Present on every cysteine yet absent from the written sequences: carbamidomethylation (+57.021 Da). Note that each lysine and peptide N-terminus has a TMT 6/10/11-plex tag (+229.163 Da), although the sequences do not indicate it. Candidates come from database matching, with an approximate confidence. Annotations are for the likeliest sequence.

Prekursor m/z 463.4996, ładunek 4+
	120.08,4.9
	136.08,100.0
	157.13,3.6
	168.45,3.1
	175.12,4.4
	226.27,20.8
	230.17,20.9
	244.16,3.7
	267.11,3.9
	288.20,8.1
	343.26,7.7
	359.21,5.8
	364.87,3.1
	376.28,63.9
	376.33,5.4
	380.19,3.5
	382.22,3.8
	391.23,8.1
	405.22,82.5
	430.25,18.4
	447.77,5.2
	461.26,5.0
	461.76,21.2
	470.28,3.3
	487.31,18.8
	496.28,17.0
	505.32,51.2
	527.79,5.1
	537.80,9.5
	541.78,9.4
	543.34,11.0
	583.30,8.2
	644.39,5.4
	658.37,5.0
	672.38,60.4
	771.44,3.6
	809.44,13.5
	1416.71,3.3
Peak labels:
imm. Y: 136.08
cleaved tag: 230.17
y2-H2O^2: 244.16
b1: 359.21
y1: 376.28
internal LEH: 380.19
b5^2: 405.22
b2: 430.25
b6^2: 461.76
y2-H2O: 487.31
y2: 505.32
b7^2: 541.78
b3: 543.34
b8-H2O^2: 583.30
b4: 672.38
b5: 809.44
What it could be: {"EALEHLCTYEK": "almost certain, 99%"}
Elemental formula: C76[13C]8H133N17[15N]2O25S; Monoisotopic mass: 1849.9650 Da; Matched intensity: 78%; Bonds covered: 9 of 10; Protein: N-alpha-acetyltransferase 15, NatA auxiliary subunit (NAA15, Q9BXJ9); Position in protein: 208-218; Organism: Homo sapiens; Precursor neutral mass: 1849.969 Da; Order taken from the database: T8-Y9

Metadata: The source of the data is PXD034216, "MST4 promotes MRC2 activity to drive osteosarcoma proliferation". Species of origin: Homo sapiens. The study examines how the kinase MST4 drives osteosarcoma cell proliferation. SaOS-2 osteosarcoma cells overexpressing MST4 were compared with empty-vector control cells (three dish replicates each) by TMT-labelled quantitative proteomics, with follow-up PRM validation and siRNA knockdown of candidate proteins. Sample details: strain: SaOS-2; material: osteosarcoma cells; tmt mix: MST4 overexpression and empty vector control, three replicates each. Digestion: trypsin. Instrument = Orbitrap Fusion; fragmentation = HCD.